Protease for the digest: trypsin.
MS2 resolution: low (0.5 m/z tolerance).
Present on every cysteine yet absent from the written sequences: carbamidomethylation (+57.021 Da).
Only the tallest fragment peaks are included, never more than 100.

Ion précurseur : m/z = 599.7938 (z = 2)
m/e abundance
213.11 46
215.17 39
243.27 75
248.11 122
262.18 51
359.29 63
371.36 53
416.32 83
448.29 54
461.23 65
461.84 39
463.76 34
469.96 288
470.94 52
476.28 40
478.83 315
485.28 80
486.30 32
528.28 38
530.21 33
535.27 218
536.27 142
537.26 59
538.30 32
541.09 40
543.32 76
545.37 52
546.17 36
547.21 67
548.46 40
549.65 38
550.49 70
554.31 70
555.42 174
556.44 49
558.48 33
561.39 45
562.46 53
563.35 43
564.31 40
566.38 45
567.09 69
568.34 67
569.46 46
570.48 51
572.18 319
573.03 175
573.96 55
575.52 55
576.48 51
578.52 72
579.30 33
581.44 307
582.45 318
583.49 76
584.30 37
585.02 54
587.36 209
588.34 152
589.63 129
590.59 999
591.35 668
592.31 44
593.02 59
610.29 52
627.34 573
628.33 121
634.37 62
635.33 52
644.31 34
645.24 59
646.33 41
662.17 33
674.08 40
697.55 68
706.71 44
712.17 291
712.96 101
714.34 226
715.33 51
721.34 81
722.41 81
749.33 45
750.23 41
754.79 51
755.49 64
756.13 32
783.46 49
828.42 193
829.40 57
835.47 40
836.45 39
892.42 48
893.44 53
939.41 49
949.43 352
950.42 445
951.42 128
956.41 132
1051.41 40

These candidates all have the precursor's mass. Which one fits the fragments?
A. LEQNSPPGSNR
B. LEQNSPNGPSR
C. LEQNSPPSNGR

Option B: LEQNSPNGPSR. b and y ions matched: 11 for A, 15 for B and 11 for C.

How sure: 99%
Peak identities: 215.17 is a2; 262.18 is y2; 359.29 is y3; 416.32 is y4; 469.96 is y9-H2O++; 478.83 is y9++; 485.28 is b4; 486.30 is b4 isotope; 530.21 is y5; 554.31 is b5-H2O; 572.18 is b5; 590.59 is prec-H2O++; 610.29 is y6-NH3; 627.34 is y6; 628.33 is y6 isotope; 714.34 is y7; 715.33 is y7 isotope; 828.42 is y8; 829.40 is y8 isotope; 939.41 is y9-NH3; 956.41 is y9